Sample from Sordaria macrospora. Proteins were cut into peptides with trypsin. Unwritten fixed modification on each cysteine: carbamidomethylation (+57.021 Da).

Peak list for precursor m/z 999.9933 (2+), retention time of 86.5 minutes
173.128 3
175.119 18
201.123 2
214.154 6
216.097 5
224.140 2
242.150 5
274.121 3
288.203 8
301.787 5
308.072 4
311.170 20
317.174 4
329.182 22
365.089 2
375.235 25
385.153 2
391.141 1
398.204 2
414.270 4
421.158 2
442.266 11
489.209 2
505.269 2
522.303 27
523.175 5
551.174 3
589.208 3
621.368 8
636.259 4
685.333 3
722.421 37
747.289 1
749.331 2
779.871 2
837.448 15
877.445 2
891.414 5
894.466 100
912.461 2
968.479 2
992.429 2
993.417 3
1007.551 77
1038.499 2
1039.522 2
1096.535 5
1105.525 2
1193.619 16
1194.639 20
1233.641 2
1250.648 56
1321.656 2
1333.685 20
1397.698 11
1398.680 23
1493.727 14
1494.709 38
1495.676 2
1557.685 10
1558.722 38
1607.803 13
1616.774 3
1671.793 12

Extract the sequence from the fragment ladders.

The precursor at m/z 999.9933, charge 2+, has a neutral mass of 1997.972 Da.

The y ions, taken from the C-terminus, build up from water plus a proton (19.018):
y1 175.119: +156.101 = R
y2 288.203: +113.084 = L/I
y3 375.235: +87.032 = S
y4 522.303: +147.068 = F
y5 621.368: +99.065 = V
y6 722.421: +101.053 = T
y7 837.448: +115.027 = D
y8 894.466: +57.018 = G
y9 1007.551: +113.085 = L/I
y10 1193.619: +186.068 = W
y11 1250.648: +57.029 = G
y12 1397.698: +147.050 = M(+15.99)
Gap from the last y ion to MH+: 601.28 = an unread stretch

b series, reading in from the N-terminus, initial value a proton (1.007):
b2 201.123: +200.116 = a mass that would fit L/I + S, or T + V
b3 329.182: +128.059 = Q
b4 442.266: +113.084 = L/I
b6 749.331: +307.065 = a mass that would fit C(+57.02) + M(+15.99)
b8 992.429: +243.098 = a mass that would fit D + Q, or E + N, or G + W
b9 1105.525: +113.096 = L/I

From b 442.266, y 1397.698 and the neutral mass: 160.02 = C(+57.02)

The steps fix [gap 200.116]QLCM[Oxidation]GWLGDTVFSLR, where a mass stands for residues that they leave open. Read L as L or I.

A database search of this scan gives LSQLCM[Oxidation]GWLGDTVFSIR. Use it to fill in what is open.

The gap of 200.116 is LS, calculated 200.116.
Peptide mass: 1997.970 Da (calculated).

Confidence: 99%
Explained peaks: 894.466 y8, 1007.551 y9, 1250.648 y11, 722.421 y6, 522.303 y4, 375.235 y3, 329.182 b3, 311.170 b3-H2O, 1333.685 y12-CH4SO, 175.119 y1, 1193.619 y10, 837.448 y7, 1493.727 y13-CH4SO, 1397.698 y12, 442.266 b4, 621.368 y5, 288.203 y2, 214.154 internal QL-CO, 216.097 internal SQ, 242.150 internal QL, 891.414 y15-NH3 2+, 308.072 internal CM[Oxidation], 414.270 a4, 274.121 internal LC, 685.333 b6-CH4SO, 551.174 internal CM[Oxidation]GW, 173.128 a2, 992.429 b8, 421.158 internal LCM[Oxidation], 201.123 b2, 1233.641 y11-NH3, 1105.525 b9, 489.209 internal SQLC, 877.445 y8-NH3, 749.331 b6, 505.269 y4-NH3, 391.141 internal M[Oxidation]GW